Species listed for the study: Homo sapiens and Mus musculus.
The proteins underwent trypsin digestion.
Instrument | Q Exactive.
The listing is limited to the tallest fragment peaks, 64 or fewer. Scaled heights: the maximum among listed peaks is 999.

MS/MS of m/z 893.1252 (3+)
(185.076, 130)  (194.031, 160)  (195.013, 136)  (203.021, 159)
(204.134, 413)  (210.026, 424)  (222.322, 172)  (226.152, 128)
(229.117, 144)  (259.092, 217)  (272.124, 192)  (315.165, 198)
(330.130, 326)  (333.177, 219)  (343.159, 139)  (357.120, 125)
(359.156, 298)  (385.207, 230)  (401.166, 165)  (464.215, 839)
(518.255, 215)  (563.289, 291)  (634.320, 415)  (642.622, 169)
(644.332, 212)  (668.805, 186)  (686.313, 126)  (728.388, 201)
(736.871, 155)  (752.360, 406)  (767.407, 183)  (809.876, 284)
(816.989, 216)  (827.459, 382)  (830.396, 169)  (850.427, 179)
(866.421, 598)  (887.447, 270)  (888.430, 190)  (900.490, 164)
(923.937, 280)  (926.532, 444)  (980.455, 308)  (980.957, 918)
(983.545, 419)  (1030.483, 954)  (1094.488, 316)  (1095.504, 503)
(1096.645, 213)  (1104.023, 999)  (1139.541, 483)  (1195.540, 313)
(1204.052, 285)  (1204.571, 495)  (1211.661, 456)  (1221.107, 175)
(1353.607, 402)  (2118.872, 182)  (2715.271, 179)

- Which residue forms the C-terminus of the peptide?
  K (lysine).

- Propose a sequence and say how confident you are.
  ASEAIKGAVVGIDLGTTNSC[Carbamidomethyl]VAVMEGK (prob. 0.99)

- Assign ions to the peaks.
  204.134 y2+, 315.165 y3-H2O+, 333.177 y3+, 359.156 b4+, 385.207 VGID internal, 464.215 y4+, 563.289 y5+, 634.320 y6+, 668.805 y13-NH3++, 728.388 b8+, 827.459 b9+, 887.447 precursor-NH3+++, 926.532 b10+, 980.455 y9+, 983.545 b11+, 1094.488 y10+, 1096.645 b12+, 1195.540 y11+, 1211.661 b13+, 1353.607 y13+

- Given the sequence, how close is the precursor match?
  Since the calculated m/z is 893.1227, the error works out to +2.8 ppm.